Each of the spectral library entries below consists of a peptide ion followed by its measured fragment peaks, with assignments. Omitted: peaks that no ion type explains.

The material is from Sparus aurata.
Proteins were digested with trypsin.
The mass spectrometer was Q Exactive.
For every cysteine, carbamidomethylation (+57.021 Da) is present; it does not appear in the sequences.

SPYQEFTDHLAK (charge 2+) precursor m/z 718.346
110.071	21	imm(H)
120.081	25	imm(F)
129.102	23	y1-H2O
136.076	100	imm(Y)
157.097	71	a2
185.092	41	b2
330.144	23	b3-H2O
331.235	20	y3
468.292	29	y4
684.363	22	y6
831.436	28	y7
960.476	28	y8
1071.507	25	y9-NH3
Chance of being right: 0.99

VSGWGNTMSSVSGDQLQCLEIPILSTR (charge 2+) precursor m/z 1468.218
244.108	2	internal-GW
276.166	4	y2
363.198	13	y3
476.283	8	y4
487.229	1	b5
589.365	2	y5
601.270	1	b6
668.409	2	y6-H2O
669.390	2	y6-NH3
685.296	1	b7-NH3
686.419	100	y6
799.502	19	y7
815.350	2	b8-H2O
816.334	2	b8-NH3
833.358	2	b8
902.380	1	b9-H2O
920.394	1	b9
928.546	11	y8
989.412	2	b10-H2O
1041.630	5	y9
1106.500	1	b11
1175.510	1	b12-H2O
1201.660	13	y10
1312.691	2	y11-NH3
1329.717	9	y11
1442.804	7	y12
1553.830	2	y13-NH3
1570.869	4	y13
1685.889	2	y14
1742.910	7	y15
1812.898	2	y16-NH3
1829.941	19	y16
1929.002	3	y17
2016.036	5	y18
2103.076	6	y19
2119.920	1	b20-NH3
2234.102	2	y20
2317.160	1	y21-H2O
2335.162	2	y21
Chance of being right: 0.99